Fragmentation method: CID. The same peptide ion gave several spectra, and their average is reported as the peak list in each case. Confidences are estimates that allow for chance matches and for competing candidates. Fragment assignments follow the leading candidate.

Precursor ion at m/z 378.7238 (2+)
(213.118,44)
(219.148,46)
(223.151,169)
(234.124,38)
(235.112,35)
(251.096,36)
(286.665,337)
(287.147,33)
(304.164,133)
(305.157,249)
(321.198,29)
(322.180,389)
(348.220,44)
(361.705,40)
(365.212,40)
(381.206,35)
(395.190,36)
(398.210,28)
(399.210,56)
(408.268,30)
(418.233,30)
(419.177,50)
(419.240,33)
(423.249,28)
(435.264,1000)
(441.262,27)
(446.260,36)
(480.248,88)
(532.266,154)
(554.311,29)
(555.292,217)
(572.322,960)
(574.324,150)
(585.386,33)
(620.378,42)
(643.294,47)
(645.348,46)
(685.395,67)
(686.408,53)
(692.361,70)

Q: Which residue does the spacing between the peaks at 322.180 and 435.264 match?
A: The gap equals 113.084 and corresponds to leucine or isoleucine (L/I), which has a residue mass of 113.084.

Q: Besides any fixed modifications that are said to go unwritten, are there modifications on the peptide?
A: No, none.

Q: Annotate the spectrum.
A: 572.322 y5 | 286.665 y5²⁺ | 685.395 y6 | 322.180 b3 | 435.264 b4 | 304.164 b3-H2O | 686.408 y6+i

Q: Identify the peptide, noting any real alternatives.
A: ALHLVFG
Match confidence: 0.90
Not ruled out: none

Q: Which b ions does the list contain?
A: b3 and b4.

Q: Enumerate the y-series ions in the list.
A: y5 and y6.

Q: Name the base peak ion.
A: m/z 435.264 is labelled b4, which refers to the first 4 residues (ALHL), charge 1+.

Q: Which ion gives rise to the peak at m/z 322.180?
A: m/z: 322.180 | Ion: b3 | Description: the first 3 residues (ALH), charge 1+